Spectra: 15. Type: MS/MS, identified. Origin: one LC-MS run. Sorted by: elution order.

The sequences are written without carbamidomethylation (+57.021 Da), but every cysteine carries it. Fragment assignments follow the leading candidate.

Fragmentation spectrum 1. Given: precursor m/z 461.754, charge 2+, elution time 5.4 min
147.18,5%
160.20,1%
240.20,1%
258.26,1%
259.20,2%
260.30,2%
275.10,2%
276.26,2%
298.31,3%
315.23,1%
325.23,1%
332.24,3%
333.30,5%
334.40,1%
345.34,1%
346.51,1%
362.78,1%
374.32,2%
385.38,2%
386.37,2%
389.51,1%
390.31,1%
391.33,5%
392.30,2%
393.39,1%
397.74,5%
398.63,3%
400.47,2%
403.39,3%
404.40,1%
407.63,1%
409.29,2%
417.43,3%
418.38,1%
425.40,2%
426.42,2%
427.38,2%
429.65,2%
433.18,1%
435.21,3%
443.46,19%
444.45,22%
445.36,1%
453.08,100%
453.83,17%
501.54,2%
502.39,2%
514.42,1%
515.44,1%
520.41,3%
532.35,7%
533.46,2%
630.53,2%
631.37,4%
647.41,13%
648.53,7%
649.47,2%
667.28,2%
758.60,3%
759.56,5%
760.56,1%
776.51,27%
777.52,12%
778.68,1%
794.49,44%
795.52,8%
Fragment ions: 147.18 -> y1, 403.39 -> y3, 532.35 -> y4, 647.41 -> y5, 794.49 -> y6, 276.26 -> b2, 391.33 -> b3, 520.41 -> b4, 776.51 -> b6, 385.38 -> y3-H2O, 386.37 -> y3-NH3, 631.37 -> b5-NH3, 758.60 -> b6-H2O, 759.56 -> b6-NH3, 453.08 -> precursor-H2O++, 392.30 -> b3 13C, 404.40 -> y3 13C, 533.46 -> y4 13C, 760.56 -> b6-NH3 13C, 795.52 -> y6 13C
Rank 1: KFDEQKK
Confidence in the match: very high, 99%
Theoretical neutral mass: 921.4920 Da; Backbone bonds with an ion: 5 of 6; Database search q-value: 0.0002; Residues whose order the peaks leave open: Q5-K6

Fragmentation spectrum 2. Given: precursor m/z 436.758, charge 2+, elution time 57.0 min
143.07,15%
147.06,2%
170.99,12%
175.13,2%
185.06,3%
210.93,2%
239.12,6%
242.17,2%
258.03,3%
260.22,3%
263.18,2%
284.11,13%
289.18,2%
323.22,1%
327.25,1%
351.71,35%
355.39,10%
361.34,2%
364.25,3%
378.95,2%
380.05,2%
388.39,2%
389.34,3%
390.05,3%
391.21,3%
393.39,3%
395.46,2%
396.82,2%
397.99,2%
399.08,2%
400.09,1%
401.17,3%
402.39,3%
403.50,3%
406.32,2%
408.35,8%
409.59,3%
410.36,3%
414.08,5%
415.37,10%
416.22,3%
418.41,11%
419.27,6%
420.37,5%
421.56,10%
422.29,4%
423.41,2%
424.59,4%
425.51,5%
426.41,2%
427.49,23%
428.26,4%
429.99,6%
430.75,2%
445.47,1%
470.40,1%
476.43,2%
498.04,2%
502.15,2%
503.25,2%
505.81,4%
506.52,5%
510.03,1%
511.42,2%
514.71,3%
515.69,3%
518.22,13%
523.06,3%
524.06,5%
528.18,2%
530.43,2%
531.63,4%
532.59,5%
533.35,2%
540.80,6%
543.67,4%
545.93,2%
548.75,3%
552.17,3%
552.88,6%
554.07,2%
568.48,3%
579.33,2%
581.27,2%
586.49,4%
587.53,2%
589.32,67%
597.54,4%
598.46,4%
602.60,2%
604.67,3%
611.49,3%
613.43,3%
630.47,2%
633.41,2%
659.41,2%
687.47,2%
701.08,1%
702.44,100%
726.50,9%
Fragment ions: 147.06 -> y1, 260.22 -> y2, 389.34 -> y3, 518.22 -> y4, 589.32 -> y5, 702.44 -> y6, 351.71 -> y6++, 170.99 -> b2, 284.11 -> b3, 355.39 -> b4, 613.43 -> b6, 726.50 -> b7, 143.07 -> a2
Rank 1: GIIAEEIK
Confidence in the match: very high, 99%
Theoretical neutral mass: 871.5015 Da; Backbone bonds with an ion: 6 of 7; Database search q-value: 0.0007; Residues whose order the peaks leave open: G1-I2

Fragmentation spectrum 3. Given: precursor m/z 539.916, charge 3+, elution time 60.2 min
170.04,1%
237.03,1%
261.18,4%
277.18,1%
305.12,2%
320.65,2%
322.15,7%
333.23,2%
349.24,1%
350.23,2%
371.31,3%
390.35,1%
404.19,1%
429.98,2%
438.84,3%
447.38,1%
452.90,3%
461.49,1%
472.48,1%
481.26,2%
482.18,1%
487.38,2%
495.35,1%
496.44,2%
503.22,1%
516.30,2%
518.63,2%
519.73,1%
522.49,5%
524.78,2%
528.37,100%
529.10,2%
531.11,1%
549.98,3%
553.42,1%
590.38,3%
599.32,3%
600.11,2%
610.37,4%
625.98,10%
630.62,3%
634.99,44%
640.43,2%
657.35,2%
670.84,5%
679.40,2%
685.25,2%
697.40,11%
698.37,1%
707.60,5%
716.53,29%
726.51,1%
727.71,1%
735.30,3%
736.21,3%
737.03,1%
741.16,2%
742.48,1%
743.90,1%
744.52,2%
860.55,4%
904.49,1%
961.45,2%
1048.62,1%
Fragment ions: 261.18 -> y2, 610.37 -> y5, 697.40 -> y6, 860.55 -> y7, 961.45 -> y8, 549.98 -> y9++, 599.32 -> y10++, 634.99 -> y11++, 716.53 -> y12++, 350.23 -> b2, 590.38 -> y10-H2O++, 625.98 -> y11-H2O++, 322.15 -> a2, 698.37 -> y6 13C
Rank 1: WYAVHTYSGYENK
Confidence in the match: very high, 99%
Theoretical neutral mass: 1616.7260 Da; Backbone bonds with an ion: 9 of 12; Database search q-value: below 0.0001; Residues whose order the peaks leave open: G9-E11, N12-K13

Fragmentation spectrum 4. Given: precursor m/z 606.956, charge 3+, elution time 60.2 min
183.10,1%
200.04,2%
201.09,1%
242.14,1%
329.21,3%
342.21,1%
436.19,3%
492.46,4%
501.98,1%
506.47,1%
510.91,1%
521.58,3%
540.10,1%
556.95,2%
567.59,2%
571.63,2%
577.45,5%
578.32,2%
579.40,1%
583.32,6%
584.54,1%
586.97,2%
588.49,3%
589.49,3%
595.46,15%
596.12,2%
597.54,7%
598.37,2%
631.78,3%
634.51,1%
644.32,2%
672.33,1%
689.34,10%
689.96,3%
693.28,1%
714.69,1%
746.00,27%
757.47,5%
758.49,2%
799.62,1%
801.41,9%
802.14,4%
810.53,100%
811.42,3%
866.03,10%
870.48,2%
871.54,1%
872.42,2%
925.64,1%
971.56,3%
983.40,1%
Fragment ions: 631.78 -> y11++, 689.34 -> y12++, 746.00 -> y13++, 810.53 -> y14++, 200.04 -> b2, 329.21 -> b3, 801.41 -> y14-H2O++
Rank 1: AQELDELQAKDQMDGK
Confidence in the match: very high, 99%
Theoretical neutral mass: 1817.8465 Da; Backbone bonds with an ion: 4 of 15; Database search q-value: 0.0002; Residues whose order the peaks leave open: A1-Q2, E6-K16

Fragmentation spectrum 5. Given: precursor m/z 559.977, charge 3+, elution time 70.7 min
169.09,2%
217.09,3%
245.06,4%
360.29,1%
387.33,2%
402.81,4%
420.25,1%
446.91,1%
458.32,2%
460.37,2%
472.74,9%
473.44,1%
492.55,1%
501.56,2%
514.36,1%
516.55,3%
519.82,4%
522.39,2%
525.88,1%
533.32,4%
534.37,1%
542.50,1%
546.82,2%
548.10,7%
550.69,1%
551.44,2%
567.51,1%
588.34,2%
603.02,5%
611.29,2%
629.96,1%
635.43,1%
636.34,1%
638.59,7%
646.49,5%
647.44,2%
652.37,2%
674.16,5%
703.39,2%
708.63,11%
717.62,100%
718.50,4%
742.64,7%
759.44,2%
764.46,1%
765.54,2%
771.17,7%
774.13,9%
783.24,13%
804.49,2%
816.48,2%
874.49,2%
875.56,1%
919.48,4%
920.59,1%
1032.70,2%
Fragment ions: 603.02 -> y11++, 638.59 -> y12++, 674.16 -> y13++, 717.62 -> y14++, 783.24 -> y15++, 245.06 -> b2, 708.63 -> y14-H2O++, 472.74 -> y14-H2O+++, 774.13 -> y15-H2O++, 217.09 -> a2
Rank 1: IMSAAAIQGSQFIGKR
Confidence in the match: very high, 99%
Theoretical neutral mass: 1676.9032 Da; Backbone bonds with an ion: 5 of 15; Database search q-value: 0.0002; Residues whose order the peaks leave open: A6-R16

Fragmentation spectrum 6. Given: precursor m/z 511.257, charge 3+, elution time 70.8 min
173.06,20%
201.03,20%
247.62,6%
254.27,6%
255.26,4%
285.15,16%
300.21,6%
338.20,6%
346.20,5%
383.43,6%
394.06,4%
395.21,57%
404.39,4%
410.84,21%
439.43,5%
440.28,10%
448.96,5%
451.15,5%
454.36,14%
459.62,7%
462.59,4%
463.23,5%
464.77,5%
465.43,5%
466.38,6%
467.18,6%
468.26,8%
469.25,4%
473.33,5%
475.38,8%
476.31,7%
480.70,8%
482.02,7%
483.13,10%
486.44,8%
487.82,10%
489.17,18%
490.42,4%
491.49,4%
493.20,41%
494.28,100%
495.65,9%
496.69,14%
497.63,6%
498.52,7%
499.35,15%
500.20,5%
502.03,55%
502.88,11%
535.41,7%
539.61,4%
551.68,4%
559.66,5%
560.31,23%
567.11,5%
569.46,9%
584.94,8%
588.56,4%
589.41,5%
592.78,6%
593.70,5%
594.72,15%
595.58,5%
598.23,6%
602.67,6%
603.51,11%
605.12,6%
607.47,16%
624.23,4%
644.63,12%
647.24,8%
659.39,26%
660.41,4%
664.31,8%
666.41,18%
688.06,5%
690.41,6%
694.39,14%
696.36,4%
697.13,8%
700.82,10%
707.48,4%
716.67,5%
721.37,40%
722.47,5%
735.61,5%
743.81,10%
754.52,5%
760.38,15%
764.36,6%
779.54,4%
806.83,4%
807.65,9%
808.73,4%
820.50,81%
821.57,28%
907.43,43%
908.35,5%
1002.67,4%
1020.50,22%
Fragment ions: 338.20 -> y2, 395.21 -> y3, 494.28 -> y4, 607.47 -> y5, 754.52 -> y6, 499.35 -> y8++, 584.94 -> y10++, 666.41 -> y11++, 201.03 -> b2, 569.46 -> b10++, 760.38 -> b7-H2O, 907.43 -> b8-H2O, 454.36 -> b8-H2O++, 1020.50 -> b9-H2O, 560.31 -> b10-H2O++, 173.06 -> a2, 908.35 -> b8-H2O 13C
Rank 1: EAYGNKDFIVGYR
Confidence in the match: very high, 99%
Theoretical neutral mass: 1530.7467 Da; Backbone bonds with an ion: 8 of 12; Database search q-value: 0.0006; Residues whose order the peaks leave open: E1-A2, G4-N5, K6-D7, Y12-R13

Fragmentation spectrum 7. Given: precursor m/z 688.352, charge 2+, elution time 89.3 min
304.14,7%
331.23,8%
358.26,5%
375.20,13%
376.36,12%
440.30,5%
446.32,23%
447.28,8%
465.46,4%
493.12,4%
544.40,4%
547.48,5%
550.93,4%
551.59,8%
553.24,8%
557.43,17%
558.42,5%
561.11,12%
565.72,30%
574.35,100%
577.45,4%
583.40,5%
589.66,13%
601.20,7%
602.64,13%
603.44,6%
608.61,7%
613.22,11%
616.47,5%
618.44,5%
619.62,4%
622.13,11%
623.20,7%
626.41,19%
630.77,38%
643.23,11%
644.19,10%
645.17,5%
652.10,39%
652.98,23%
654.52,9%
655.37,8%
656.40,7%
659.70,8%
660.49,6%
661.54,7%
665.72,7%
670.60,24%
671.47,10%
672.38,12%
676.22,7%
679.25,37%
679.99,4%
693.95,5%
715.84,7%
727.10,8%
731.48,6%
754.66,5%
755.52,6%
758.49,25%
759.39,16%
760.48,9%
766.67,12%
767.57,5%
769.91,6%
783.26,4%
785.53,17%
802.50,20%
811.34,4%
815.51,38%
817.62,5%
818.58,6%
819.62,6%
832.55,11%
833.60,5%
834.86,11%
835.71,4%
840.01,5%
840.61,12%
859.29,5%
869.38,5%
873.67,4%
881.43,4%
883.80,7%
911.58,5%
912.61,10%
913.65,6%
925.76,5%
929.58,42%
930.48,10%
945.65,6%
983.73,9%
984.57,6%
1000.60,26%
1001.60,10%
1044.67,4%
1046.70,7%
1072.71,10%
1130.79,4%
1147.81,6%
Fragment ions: 304.14 -> y2, 375.20 -> y3, 446.32 -> y4, 574.35 -> y5, 758.49 -> y7, 815.51 -> y8, 929.58 -> y9, 1000.60 -> y10, 630.77 -> y12++, 618.44 -> b6, 802.50 -> b8, 1072.71 -> b11, 557.43 -> y5-NH3, 911.58 -> y9-H2O, 544.40 -> b5-NH3, 672.38 -> b7-NH3, 785.53 -> b8-NH3, 912.61 -> b9-H2O or y9-NH3, 679.25 -> precursor-H2O++, 558.42 -> y5-NH3 13C
Rank 1: DIFANGAIQAAER
Confidence in the match: very high, 99%
Theoretical neutral mass: 1374.6892 Da; Backbone bonds with an ion: 9 of 12; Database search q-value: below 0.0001; Residues whose order the peaks leave open: I2-F3, A7-I8, E12-R13

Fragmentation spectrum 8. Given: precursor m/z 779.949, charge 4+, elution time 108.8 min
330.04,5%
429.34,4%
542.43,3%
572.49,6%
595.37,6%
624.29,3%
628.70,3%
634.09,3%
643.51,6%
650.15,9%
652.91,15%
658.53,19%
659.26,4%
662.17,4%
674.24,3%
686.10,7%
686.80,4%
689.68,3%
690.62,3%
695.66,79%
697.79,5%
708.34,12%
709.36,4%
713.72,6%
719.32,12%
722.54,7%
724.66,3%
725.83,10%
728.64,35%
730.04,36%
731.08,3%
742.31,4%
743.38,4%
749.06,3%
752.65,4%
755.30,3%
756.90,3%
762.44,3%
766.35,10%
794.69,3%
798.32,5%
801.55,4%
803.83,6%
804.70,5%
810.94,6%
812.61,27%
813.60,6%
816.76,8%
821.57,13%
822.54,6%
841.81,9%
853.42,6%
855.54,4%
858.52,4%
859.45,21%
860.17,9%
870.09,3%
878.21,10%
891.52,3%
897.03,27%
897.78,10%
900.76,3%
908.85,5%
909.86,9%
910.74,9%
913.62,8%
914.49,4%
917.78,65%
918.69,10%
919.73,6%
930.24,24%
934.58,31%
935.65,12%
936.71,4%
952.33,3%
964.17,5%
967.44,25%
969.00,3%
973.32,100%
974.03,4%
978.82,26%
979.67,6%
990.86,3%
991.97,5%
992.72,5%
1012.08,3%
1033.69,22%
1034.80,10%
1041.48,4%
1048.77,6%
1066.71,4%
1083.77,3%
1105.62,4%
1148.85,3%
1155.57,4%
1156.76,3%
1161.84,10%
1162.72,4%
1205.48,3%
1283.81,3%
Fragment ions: 595.37 -> y5, 708.34 -> y6, 821.57 -> y7, 934.58 -> y8, 1033.69 -> y9, 1161.84 -> y10, 650.15 -> y11++, 812.61 -> y14++, 917.78 -> y16++, 859.45 -> y22+++, 897.03 -> y23+++, 930.24 -> y24+++, 330.04 -> b3, 429.34 -> b4, 913.62 -> b8, 1041.48 -> b9, 1155.57 -> b10, 1283.81 -> b11, 909.86 -> b16++, 978.82 -> b17++, 652.91 -> b17+++, 695.66 -> b18+++, 728.64 -> b19+++, 766.35 -> b20+++, 841.81 -> b22+++, 860.17 -> y15-H2O++, 973.32 -> y25+++ or y17-NH3++, 709.36 -> y6 13C, 822.54 -> y7 13C, 914.49 -> b8 13C, 935.65 -> y8 13C, 1034.80 -> y9 13C, 1156.76 -> b10 13C, 1162.72 -> y10 13C
Rank 1: TVEVLKQDQNKPLPVEHQVLIIYALTK
Confidence in the match: very high, 99%
Theoretical neutral mass: 3115.7645 Da; Backbone bonds with an ion: 15 of 26; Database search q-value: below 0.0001; Residues whose order the peaks leave open: T1-E3, K6-D8, P12-L13, P14-E16, Y23-K27

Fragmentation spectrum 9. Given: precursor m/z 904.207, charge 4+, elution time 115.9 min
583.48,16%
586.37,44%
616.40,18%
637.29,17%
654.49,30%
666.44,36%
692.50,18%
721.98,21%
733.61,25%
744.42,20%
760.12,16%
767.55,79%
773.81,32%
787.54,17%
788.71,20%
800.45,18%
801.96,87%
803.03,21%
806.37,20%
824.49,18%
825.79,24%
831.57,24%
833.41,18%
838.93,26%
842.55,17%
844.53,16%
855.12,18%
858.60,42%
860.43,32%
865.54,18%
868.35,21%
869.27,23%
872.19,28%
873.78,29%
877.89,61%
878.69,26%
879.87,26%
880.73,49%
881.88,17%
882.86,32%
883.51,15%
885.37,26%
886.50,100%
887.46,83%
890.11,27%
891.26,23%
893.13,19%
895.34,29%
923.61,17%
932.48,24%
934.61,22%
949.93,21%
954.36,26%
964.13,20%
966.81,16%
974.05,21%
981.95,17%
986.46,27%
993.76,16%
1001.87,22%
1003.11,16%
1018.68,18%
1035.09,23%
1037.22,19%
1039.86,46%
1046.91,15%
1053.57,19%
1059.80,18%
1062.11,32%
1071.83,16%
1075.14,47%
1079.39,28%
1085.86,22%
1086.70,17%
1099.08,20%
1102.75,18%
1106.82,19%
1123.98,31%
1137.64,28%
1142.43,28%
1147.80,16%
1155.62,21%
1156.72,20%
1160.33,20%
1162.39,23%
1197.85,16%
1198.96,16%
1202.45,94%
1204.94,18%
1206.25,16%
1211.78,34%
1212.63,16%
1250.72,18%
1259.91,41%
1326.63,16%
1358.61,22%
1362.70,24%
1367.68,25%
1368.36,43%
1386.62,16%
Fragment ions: 616.40 -> y5, 744.42 -> y6, 666.44 -> y11++, 974.05 -> y17++, 1039.86 -> y18++, 1202.45 -> y21++, 801.96 -> y21+++, 1259.91 -> y22++, 1367.68 -> y24++, 583.48 -> b6, 654.49 -> b7, 767.55 -> b8, 880.73 -> b9, 1211.78 -> b12, 1142.43 -> b22++, 1206.25 -> b23++, 1123.98 -> b31+++, 881.88 -> b9 13C, 1212.63 -> b12 13C
Rank 1: RGAANLALISEDPDLMDGIDSQKLQAFQQQNAR
Confidence in the match: very high, 99%
Theoretical neutral mass: 3612.7955 Da; Backbone bonds with an ion: 13 of 32; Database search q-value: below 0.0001; Residues whose order the peaks leave open: R1-L6, S10-E11, P13-L15, D17-Q22, L24-F27, Q29-N31, A32-R33

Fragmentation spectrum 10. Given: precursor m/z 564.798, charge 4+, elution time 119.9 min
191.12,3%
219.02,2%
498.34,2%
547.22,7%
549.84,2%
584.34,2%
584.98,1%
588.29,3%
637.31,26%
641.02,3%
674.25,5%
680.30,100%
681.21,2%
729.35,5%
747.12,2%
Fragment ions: 641.02 -> y12++, 747.12 -> y14++, 498.34 -> y14+++, 588.29 -> y16+++, 637.31 -> y17+++, 680.30 -> y18+++, 729.35 -> y19+++, 219.02 -> b2, 191.12 -> a2
Rank 1: AFEFRLPDIGEGIHEGEIVK
Confidence in the match: high, 90%
Theoretical neutral mass: 2255.1586 Da; Backbone bonds with an ion: 6 of 19; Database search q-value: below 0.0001; Residues whose order the peaks leave open: R5-L6, P7-D8, I9-K20

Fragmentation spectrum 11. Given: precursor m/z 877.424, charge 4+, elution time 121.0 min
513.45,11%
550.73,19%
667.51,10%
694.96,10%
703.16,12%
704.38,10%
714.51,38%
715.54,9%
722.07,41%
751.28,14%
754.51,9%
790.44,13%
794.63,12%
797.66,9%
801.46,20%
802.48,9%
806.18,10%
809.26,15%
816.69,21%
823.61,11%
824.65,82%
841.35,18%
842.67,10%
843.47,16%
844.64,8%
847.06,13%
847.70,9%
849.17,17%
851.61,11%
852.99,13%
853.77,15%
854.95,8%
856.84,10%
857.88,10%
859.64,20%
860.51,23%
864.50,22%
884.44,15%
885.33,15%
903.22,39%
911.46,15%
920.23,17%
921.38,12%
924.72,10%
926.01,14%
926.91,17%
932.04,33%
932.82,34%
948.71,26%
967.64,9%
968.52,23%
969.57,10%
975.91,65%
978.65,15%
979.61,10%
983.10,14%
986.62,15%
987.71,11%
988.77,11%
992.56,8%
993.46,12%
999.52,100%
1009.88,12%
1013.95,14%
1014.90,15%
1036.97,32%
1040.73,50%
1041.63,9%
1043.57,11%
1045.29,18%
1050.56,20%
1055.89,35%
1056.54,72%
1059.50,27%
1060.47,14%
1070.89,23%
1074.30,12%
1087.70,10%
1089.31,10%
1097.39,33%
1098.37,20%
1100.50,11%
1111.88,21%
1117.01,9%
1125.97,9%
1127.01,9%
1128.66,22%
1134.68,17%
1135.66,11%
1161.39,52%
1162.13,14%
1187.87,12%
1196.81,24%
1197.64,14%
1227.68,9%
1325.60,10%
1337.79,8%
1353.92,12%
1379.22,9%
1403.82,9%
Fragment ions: 714.51 -> y6, 801.46 -> y7, 986.62 -> y9, 932.82 -> y17++, 1050.56 -> y19++, 983.10 -> b18++, 1040.73 -> b19++, 1097.39 -> b20++, 1161.39 -> b21++, 1196.81 -> b22++, 1353.92 -> b25++, 932.04 -> b26+++, 715.54 -> y6 13C, 802.48 -> y7 13C, 987.71 -> y9 13C
Rank 1: AKELDEMGADYIAVHTGYDLQAEGQSPLESLR
Confidence in the match: very high, 99%
Theoretical neutral mass: 3505.6671 Da; Backbone bonds with an ion: 10 of 31; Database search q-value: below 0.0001; Residues whose order the peaks leave open: A1-A13, V14-H15, T16-Y18, G24-Q25, P27-R32

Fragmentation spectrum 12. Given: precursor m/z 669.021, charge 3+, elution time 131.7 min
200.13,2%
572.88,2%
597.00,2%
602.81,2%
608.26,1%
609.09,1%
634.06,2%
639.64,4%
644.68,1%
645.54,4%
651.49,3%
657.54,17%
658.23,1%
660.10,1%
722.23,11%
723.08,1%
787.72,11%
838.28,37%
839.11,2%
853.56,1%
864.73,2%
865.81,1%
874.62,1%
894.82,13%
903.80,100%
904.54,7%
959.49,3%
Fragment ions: 722.23 -> y13++, 787.72 -> y14++, 838.28 -> y15++, 903.80 -> y16++, 645.54 -> y17+++, 200.13 -> b2, 894.82 -> y16-H2O++ or y16-NH3++
Rank 1: AQMTMVQAINDALKTELK
Confidence in the match: high, 90%
Theoretical neutral mass: 2004.0384 Da; Backbone bonds with an ion: 5 of 17; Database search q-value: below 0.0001; Residues whose order the peaks leave open: V6-K18

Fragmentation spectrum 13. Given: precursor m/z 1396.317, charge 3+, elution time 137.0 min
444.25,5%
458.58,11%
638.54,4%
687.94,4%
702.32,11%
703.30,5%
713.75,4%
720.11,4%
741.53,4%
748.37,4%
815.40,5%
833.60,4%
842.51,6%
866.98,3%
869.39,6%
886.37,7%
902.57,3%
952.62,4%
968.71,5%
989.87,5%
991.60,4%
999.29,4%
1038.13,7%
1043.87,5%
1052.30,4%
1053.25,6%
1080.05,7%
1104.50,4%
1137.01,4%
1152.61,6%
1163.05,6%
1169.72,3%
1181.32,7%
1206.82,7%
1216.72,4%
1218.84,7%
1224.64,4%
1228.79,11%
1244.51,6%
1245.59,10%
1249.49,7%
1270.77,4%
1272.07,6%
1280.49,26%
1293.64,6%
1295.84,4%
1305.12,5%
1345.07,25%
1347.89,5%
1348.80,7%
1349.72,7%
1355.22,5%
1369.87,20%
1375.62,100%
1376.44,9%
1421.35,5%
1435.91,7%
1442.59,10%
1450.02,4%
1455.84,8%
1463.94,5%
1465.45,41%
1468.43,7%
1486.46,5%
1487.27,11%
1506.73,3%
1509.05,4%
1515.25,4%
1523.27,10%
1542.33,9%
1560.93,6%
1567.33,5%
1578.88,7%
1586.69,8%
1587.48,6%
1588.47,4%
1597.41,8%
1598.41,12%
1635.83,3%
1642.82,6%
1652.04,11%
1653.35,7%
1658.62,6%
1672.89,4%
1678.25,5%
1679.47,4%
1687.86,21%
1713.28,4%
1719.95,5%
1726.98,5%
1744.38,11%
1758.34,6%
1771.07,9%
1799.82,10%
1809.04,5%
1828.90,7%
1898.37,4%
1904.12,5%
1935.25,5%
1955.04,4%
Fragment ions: 833.60 -> y7, 991.60 -> y9, 1104.50 -> y10, 1719.95 -> y15, 1904.12 -> y17, 1280.49 -> y23++, 1586.69 -> y28++, 444.25 -> b4, 1542.33 -> b27++, 869.39 -> b8-NH3, 702.32 -> b6 or y6-H2O, 1799.82 -> b32++ or a16
Rank 1: (pyro)-QM(ox)QGEEIAEEDLQKAQEQAQAIEKDENISALMNAEQK
Confidence in the match: high, 90%
Theoretical neutral mass: 4185.9318 Da; Backbone bonds with an ion: 8 of 36; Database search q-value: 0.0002; Residues whose order the peaks leave open: Q1-G4, E5-E9, E10-K14, A15-Q20, A21-I22, E23-N27, S29-A30, L31-K37

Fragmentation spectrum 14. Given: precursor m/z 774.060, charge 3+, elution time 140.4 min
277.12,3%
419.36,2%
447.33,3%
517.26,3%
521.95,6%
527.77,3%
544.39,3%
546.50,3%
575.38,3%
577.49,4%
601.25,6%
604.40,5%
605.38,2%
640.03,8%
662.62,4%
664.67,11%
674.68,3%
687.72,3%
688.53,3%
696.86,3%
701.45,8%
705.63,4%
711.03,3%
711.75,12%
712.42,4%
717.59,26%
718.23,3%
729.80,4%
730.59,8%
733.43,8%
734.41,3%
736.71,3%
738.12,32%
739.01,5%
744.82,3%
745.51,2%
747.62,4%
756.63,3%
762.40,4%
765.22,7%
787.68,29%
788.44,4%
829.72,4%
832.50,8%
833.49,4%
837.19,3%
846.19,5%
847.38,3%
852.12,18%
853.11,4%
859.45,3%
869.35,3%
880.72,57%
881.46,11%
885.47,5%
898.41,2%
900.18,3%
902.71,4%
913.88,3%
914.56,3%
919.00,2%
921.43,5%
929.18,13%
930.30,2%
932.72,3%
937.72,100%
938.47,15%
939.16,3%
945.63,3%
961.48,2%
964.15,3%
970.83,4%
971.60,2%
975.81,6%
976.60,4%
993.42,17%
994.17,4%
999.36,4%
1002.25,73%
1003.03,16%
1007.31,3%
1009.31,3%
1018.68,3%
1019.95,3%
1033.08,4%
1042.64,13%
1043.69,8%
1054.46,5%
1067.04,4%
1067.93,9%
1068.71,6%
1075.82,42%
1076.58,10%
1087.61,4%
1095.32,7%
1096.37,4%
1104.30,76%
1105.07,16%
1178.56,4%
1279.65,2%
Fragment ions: 604.40 -> y4, 733.43 -> y5, 832.50 -> y6, 945.63 -> y7, 1042.64 -> y8, 664.67 -> y10++, 738.12 -> y11++, 787.68 -> y12++, 852.12 -> y13++, 880.72 -> y14++, 937.72 -> y15++, 1002.25 -> y16++, 1075.82 -> y17++, 717.59 -> y17+++, 1104.30 -> y18++, 447.33 -> b4, 993.42 -> b9, 711.75 -> y17-H2O+++ or y17-NH3+++, 605.38 -> y4 13C, 734.41 -> y5 13C, 833.49 -> y6 13C, 1043.69 -> y8 13C
Rank 1: LGFENGEVFREPLVEFFYK
Confidence in the match: very high, 99%
Theoretical neutral mass: 2319.1576 Da; Backbone bonds with an ion: 14 of 18; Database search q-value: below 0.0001; Residues whose order the peaks leave open: R10-E11, F16-K19

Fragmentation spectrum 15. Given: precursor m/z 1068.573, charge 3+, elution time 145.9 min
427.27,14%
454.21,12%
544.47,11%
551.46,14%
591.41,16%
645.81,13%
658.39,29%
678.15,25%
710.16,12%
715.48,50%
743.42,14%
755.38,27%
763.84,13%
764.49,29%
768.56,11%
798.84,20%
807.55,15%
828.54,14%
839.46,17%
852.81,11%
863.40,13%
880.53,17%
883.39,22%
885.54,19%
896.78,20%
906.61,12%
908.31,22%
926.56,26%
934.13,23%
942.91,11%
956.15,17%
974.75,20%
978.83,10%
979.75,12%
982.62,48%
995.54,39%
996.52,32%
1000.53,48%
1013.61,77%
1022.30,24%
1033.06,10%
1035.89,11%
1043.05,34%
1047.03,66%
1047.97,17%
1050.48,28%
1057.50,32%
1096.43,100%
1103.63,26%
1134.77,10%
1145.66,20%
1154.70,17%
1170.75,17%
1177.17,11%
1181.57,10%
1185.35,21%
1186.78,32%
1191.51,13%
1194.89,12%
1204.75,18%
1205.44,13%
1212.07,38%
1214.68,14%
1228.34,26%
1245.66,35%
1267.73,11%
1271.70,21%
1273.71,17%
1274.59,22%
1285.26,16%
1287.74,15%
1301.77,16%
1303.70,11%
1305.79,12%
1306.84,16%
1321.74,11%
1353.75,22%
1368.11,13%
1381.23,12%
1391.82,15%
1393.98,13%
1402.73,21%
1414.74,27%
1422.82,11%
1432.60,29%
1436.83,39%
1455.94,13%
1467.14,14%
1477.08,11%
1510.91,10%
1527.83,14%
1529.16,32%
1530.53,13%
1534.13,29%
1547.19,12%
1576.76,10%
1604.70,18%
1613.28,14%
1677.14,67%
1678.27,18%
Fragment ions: 658.39 -> y5, 715.48 -> y6, 828.54 -> y7, 885.54 -> y8, 1000.53 -> y9, 1057.50 -> y10, 1170.75 -> y11, 1527.83 -> y14, 764.49 -> y14++, 1096.43 -> y20++, 1145.66 -> y21++, 1287.74 -> y24++, 1402.73 -> y26++, 1013.61 -> b10, 1353.75 -> b13, 1245.66 -> b24++, 1273.71 -> b25++, 1529.16 -> b29++, 995.54 -> b10-H2O
Rank 1: ITQGTEGLNVPNEPIIPFIIGDGIGPDIWK
Confidence in the match: high, 90%
Theoretical neutral mass: 3202.6914 Da; Backbone bonds with an ion: 14 of 29; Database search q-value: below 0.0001; Residues whose order the peaks leave open: I1-G4, T5-E6, G7-N9, P11-E13, P14-I16, P17-I19, P26-W29

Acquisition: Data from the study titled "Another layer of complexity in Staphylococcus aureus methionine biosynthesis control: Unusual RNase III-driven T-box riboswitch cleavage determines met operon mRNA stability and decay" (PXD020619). Sample source (organism): Staphylococcus aureus subsp. aureus str. Newman. The study examines how a T-box riboswitch and RNase III/RNase J-mediated RNA decay control the methionine biosynthesis operon metICFE-mdh in Staphylococcus aureus. For proteomics, bacteria grown in chemically defined medium without methionine were given methionine and sampled over time, both for label-free protein quantification and for protein half-life determination by a SILAC-style heavy/light arginine and lysine medium switch. The protease here was trypsin. Fragmented by CID. MS2 resolution: low (0.5 m/z tolerance).